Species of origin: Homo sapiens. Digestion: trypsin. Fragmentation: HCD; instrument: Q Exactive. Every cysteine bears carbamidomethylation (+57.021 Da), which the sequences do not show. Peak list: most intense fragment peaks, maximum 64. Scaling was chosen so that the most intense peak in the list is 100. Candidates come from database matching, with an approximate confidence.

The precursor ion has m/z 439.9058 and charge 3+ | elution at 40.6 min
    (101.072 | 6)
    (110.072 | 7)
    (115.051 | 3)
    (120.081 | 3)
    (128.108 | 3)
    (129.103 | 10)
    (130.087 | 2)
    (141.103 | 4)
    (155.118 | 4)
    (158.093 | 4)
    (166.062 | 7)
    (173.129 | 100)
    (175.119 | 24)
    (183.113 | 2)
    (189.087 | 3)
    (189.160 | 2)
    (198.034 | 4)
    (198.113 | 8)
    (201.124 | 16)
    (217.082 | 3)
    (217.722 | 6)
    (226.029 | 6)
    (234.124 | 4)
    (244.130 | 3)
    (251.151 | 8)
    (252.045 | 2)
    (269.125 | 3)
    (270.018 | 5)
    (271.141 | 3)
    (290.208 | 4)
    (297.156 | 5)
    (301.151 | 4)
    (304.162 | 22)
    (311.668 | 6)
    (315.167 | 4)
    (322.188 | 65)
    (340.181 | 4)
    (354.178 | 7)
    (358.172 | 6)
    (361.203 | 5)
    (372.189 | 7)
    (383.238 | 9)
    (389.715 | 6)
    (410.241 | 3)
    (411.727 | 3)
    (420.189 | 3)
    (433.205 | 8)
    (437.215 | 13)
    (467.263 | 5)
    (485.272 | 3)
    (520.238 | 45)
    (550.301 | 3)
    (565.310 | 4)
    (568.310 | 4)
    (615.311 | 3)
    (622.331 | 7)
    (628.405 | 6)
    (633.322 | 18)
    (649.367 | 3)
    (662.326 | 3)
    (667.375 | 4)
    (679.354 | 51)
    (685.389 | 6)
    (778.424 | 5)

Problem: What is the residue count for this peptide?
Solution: 10 residues.

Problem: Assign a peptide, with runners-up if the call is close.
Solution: EK(+114.04)LTVLSEER (0.99)

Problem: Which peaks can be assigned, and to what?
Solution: 520.24: y4 | 175.12: y1 | 304.16: y2 | 633.32: y5 | 433.21: y3 | 354.18: b2-H2O | 372.19: b2 | 685.39: b5 | 467.26: b3-H2O | 667.38: b5-H2O | 158.09: y1-NH3 | 568.31: b4-H2O | 485.27: b3 | 615.31: y5-H2O